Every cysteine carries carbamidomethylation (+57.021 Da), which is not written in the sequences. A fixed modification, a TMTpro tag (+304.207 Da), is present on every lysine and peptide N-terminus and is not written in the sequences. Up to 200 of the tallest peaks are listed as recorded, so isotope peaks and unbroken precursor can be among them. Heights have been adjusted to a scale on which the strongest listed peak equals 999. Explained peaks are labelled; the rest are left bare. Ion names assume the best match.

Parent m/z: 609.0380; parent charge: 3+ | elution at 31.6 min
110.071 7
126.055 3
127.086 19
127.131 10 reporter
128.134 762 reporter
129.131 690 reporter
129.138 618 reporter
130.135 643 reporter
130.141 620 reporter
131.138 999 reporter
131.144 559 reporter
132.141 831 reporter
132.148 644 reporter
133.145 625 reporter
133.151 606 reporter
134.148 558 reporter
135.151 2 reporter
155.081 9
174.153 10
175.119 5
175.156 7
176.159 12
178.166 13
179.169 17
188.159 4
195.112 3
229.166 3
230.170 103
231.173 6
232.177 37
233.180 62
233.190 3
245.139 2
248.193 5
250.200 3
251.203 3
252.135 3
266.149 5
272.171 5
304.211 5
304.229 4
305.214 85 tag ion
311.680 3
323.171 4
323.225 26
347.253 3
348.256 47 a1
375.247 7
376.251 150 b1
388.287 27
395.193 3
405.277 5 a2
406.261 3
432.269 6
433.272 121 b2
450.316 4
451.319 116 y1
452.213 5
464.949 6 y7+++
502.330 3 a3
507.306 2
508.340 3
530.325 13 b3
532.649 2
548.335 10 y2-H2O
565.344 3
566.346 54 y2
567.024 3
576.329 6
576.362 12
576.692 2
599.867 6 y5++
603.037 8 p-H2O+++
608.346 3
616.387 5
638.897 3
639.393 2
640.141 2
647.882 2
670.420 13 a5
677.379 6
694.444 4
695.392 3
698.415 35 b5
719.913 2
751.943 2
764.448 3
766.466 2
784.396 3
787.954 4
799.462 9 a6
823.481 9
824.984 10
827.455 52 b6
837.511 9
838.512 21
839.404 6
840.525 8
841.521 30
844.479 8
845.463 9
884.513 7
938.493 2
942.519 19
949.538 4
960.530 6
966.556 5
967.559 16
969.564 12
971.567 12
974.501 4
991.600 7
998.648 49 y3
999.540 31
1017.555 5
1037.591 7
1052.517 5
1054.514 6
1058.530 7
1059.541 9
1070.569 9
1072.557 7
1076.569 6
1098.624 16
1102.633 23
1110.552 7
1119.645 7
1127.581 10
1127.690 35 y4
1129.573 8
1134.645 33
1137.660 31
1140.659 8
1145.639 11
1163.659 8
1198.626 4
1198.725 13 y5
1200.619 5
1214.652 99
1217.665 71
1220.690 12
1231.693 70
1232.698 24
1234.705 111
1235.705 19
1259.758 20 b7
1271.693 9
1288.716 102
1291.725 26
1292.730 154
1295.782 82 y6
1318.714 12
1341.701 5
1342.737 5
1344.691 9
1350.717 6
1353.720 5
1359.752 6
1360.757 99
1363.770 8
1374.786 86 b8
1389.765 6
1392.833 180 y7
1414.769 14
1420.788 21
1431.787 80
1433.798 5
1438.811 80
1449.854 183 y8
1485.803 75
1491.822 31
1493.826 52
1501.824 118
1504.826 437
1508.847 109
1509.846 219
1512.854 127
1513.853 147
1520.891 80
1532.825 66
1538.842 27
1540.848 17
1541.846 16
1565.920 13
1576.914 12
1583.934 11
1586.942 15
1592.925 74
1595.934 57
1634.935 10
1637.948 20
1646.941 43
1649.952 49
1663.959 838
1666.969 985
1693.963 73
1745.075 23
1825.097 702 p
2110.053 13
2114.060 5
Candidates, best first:
1. AGPPAEKDK (high)
Mods: only the fixed ones; Elemental formula: C63[13C]21H140N14[15N]6O23; Theoretical neutral mass: 1824.0927 Da; Mass error: -0.3 ppm; Cleavages seen: 8 of 8; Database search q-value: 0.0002; Residues the ladder does not order: none

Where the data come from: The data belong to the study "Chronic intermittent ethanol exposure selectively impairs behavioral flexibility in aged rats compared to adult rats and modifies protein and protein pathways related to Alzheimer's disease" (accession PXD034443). The sample was obtained from Rattus norvegicus. Experimental condition: material: hippocampus; time: aged (70 weeks old at start); tmt mix: ethanol gavage and water gavage rats; fraction: 17. Proteolysis: trypsin. Recorded on Q Exactive HF.